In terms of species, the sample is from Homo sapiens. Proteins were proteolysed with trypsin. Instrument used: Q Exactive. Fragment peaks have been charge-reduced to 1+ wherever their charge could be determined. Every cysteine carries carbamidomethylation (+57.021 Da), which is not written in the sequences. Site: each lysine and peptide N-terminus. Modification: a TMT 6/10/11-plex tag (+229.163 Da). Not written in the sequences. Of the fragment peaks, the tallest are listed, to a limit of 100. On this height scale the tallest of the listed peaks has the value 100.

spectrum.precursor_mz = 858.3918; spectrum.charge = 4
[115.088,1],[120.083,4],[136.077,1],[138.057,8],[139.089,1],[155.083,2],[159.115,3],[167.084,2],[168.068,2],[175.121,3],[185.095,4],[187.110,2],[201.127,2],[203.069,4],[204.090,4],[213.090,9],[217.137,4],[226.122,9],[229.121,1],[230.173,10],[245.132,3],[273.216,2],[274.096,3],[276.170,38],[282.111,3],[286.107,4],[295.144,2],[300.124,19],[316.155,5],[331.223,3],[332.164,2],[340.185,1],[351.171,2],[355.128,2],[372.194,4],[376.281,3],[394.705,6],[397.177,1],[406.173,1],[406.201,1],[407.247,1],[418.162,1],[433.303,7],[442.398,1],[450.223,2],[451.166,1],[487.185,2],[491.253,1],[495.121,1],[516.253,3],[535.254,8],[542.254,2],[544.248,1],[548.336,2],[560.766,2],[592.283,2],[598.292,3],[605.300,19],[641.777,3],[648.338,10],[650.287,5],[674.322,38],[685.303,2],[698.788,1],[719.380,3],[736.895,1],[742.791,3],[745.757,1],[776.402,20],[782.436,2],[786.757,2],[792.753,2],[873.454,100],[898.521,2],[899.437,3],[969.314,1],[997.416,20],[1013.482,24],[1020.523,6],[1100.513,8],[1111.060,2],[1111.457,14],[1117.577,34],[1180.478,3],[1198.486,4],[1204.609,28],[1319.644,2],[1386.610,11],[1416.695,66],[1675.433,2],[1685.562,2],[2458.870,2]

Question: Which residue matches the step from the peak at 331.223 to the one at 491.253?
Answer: The gap amounts to 160.030; the matching residue is cysteine (C) with carbamidomethylation at residue mass 160.031.

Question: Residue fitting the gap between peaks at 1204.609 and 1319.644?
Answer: The interval measures 115.035 and matches aspartate (D), residue mass 115.027.

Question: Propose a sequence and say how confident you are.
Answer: {"TCNS[+79.9663]PQNSTDSVSDIVPDSPFPGALGSDTR": 0.99}

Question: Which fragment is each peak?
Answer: 120.08: imm F, 155.08: internal-PG, 159.12: internal-SV-CO, 167.08: internal-SP-H2O, 175.12: y1, 185.10: internal-SP, 187.11: internal-SV, 201.13: internal-DI-CO, 203.07: internal-DS, 213.09: internal-PD, 217.14: internal-PF-CO, 226.12: internal-PQ, 229.12: internal-DI, 230.17: whole tag, 245.13: internal-PF, 276.17: y2, 282.11: internal-PDS-H2O, 300.12: internal-PDS, 316.16: internal-SDI, 331.22: b1, 332.16: internal-SPF, 397.18: internal-PDSP, 418.16: internal-NSTD, 491.25: b2, 535.25: y5, 544.25: internal-PDSPF, 605.30: b3, 648.34: y6, 674.32: b4-H3PO4, 719.38: y7, 776.40: y8, 873.45: y9, 899.44: b6-H3PO4, 997.42: b6, 1013.48: b7-H3PO4, 1020.52: y10, 1100.51: b8-H3PO4, 1111.46: b7, 1117.58: y11, 1180.48: b8-H2O, 1198.49: b8, 1204.61: y12, 1319.64: y13, 1416.70: y14

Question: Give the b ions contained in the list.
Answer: b1, b2, b3, b6, b7 and b8.

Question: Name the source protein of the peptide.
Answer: Ubiquitin carboxyl-terminal hydrolase 10 (USP10, Q14694), residues 208 to 237.

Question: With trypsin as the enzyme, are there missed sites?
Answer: No, none.